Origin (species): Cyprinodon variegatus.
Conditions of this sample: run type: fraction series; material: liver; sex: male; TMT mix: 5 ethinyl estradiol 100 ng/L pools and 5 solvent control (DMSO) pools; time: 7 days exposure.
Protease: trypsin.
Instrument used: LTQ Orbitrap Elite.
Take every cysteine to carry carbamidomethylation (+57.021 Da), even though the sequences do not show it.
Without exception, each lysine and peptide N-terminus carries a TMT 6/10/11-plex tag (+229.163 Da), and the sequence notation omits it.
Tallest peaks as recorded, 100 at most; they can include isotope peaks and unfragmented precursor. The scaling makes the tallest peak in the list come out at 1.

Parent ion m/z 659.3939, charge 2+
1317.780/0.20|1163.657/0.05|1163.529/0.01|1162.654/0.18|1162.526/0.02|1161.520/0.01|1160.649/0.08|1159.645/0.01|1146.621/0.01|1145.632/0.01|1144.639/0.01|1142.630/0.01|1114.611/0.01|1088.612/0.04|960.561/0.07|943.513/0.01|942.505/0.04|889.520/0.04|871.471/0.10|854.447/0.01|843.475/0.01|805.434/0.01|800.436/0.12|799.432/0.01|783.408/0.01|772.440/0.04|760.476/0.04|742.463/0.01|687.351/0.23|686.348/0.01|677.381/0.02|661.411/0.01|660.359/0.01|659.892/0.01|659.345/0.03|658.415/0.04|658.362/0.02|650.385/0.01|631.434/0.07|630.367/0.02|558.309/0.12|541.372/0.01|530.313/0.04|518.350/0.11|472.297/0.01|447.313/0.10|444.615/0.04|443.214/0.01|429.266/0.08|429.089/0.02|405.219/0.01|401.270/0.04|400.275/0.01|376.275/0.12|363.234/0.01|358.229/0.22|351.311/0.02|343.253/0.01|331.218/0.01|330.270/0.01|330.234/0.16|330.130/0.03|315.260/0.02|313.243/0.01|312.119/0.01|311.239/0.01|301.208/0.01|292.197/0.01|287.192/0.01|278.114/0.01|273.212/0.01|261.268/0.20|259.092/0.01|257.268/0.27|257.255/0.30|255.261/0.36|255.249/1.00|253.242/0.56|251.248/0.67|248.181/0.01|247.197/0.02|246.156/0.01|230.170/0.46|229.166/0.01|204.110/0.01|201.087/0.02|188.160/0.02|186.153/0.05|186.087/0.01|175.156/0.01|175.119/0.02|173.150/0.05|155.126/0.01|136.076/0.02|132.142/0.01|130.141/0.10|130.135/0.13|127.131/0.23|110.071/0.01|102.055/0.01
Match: QAEELAAK
Estimated confidence: 0.99
Could also be: -
PTMs: only the fixed ones | Chemical formula: C52[13C]8H102N12[15N]2O18 | Theoretical neutral mass: 1316.7706 Da | Error: +2.0 ppm | Explained intensity: 39% | Protein match: Alpha-aminoadipic semialdehyde synthase, mitochondrial (A0A3Q2FFP1) | Residues: 466-473 | Neutral mass: 1316.773 Da | Residues the ladder does not order: none
Fragment ions: 102.055 immonium E, 127.131 reporter ion, 130.135 reporter ion, 130.141 reporter ion, 230.170 tag ion, 312.119 int AEE-H2O, 330.130 int AEE, 330.234 a1, 358.229 b1, 376.275 y1, 401.270 a2, 429.266 b2, 443.214 int AEEL, 447.313 y2, 518.350 y3, 530.313 a3, 558.309 b3, 631.434 y4, 650.385 parent-H2O 2+, 687.351 b4, 742.463 y5-H2O, 760.476 y5, 772.440 a5, 783.408 b5-NH3, 800.436 b5, 843.475 a6, 854.447 b6-NH3, 871.471 b6, 889.520 y6, 942.505 b7, 943.513 b7 isotope, 960.561 y7, 1317.780 parent